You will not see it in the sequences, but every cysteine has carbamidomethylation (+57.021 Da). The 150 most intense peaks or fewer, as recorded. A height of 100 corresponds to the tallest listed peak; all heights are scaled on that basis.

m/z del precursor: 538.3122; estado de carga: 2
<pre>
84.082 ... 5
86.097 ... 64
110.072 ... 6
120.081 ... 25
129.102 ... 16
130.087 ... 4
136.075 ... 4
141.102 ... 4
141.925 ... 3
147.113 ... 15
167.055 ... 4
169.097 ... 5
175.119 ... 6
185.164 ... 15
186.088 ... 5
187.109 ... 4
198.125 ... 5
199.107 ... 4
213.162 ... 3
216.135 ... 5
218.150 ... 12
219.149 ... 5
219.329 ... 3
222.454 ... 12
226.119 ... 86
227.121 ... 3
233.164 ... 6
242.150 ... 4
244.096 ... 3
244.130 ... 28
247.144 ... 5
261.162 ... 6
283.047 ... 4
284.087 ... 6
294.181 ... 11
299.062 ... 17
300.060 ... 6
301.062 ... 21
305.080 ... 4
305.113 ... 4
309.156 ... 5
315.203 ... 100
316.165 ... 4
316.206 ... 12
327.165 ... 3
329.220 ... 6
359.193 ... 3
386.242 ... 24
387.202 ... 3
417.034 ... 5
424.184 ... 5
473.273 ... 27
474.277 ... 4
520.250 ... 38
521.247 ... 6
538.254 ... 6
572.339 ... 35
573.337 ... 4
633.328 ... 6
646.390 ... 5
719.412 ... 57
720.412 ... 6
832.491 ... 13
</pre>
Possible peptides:
1) GSVIFVSAPAK | very strong
Mods: none
Monoisotopic mass: 1074.6073 Da
Share of listed intensity explained: 73%
Organism: Sordaria macrospora
Measured neutral mass: 1074.610 Da
What each peak is: 84.082 imm(K-NH3), 86.097 imm(L/I), 120.081 imm(F), 129.102 y1-H2O, 130.087 y1-NH3, 141.102 int. AP-CO, 147.113 y1, 169.097 int. AP, 185.164 int. VI-CO, 187.109 int. SV, 213.162 int. VI, 216.135 a3, 218.150 y2, 219.149 int. FV-CO, 226.119 b3-H2O, 227.121 b3-H2O M+1, 233.164 int. IF-CO, 244.130 b3, 247.144 int. FV, 261.162 int. IF, 315.203 y3, 316.206 y3 M+1, 327.165 int. SAPA, 386.242 y4, 473.273 y5, 474.277 y5 M+1, 572.339 y6, 719.412 y7, 720.412 y7 M+1, 832.491 y8

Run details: The sample is from Sordaria macrospora. Recorded for this sample: genotype: wild type; medium: SWG medium. Proteins were proteolysed with trypsin. Fragmentation by HCD; spectra measured on Q Exactive HF.